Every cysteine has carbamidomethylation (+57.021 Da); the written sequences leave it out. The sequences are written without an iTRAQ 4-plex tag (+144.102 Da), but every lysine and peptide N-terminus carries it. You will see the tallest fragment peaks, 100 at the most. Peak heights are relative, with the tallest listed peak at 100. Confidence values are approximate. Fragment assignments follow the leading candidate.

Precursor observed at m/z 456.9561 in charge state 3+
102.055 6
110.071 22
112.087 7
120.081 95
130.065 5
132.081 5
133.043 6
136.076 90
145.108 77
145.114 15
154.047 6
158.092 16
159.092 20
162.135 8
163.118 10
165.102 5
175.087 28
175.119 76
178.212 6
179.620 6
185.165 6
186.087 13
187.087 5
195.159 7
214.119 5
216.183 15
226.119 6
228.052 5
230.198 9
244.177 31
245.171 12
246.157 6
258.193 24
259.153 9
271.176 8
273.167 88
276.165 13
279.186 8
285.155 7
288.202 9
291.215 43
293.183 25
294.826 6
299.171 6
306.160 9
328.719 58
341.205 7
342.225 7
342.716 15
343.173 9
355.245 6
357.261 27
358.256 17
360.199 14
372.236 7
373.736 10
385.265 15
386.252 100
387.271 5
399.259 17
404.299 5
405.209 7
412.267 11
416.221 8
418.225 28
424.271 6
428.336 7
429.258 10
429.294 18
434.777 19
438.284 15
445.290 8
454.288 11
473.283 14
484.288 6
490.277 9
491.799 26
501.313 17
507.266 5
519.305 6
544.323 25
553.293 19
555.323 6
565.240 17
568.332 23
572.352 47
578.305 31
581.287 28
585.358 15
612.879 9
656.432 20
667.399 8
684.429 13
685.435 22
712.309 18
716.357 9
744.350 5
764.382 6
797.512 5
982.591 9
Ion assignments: 112.087 = immonium R-NH3; 145.108 = cleaved tag; 158.092 = y1-NH3; 175.119 = y1; 179.620 = b2^2; 271.176 = y2-NH3; 285.155 = internal ANV; 288.202 = y2; 293.183 = b4^2; 299.171 = internal LAN; 341.205 = b2-NH3; 342.716 = b5^2; 387.271 = y3; 399.259 = b6^2; 434.777 = b7^2; 454.288 = b3-NH3; 484.288 = y4-NH3; 491.799 = b8^2; 501.313 = y4; 555.323 = y5-NH3; 568.332 = b4-NH3; 572.352 = y5; 585.358 = b4; 656.432 = a5; 667.399 = b5-NH3; 684.429 = b5; 685.435 = y6; 797.512 = b6; 982.591 = b8
Possible peptides: {"GRLNVLANVIR": "very high, 99%"}
Share of listed intensity explained: 30% | Bonds covered: 8 of 10 | Order not shown by the fragments: G1-R2, L3-N4

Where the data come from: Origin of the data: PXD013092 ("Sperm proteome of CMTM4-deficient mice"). Origin (species): Mus musculus. Sample details: material: sperm; itraq mix: Cmtm4 knockout and wild type. Digested with trypsin. Instrument | Q Exactive.